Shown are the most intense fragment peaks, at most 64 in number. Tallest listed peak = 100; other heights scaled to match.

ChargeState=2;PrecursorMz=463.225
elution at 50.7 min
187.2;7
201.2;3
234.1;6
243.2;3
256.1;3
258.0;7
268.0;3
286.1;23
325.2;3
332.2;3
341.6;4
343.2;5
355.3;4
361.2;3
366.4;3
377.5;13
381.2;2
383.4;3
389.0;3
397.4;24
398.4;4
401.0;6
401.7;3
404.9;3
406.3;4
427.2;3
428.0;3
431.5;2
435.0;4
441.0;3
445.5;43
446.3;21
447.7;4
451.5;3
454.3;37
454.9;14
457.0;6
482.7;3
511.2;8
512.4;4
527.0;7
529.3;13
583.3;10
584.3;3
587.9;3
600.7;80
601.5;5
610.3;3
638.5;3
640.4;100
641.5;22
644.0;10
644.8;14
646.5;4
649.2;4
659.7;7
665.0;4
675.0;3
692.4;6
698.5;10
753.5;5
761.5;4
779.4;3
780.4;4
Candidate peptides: {"DGLGWYSK": "99%"}
Monoisotopic mass: 924.4341 Da | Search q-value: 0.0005 | From protein: Beta-galactosidase (SAMN02745229_03263, A0A1M6C3T4) | Position in protein: 50-57 | Protein's organism: Butyrivibrio fibrisolvens | Precursor neutral mass: 924.435 Da
Assignments:
mz,ion
234.1,y2 +SK
397.4,y3 +Y
583.3,y4 +W
640.4,y5 +G
753.5,y6 +L
377.5,y6 2+
286.1,b3 +DGL
343.2,b4 +G
529.3,b5 +W
692.4,b6 +Y
779.4,b7 +S
325.2,b4-H2O
511.2,b5-H2O
454.3,parent-H2O 2+
398.4,y3 isotope
584.3,y4 isotope
641.5,y5 isotope

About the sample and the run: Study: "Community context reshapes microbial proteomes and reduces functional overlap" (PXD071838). enzyme=trypsin. Fragmented using CID. Fragments were measured at unit resolution, so match them within 0.5 m/z.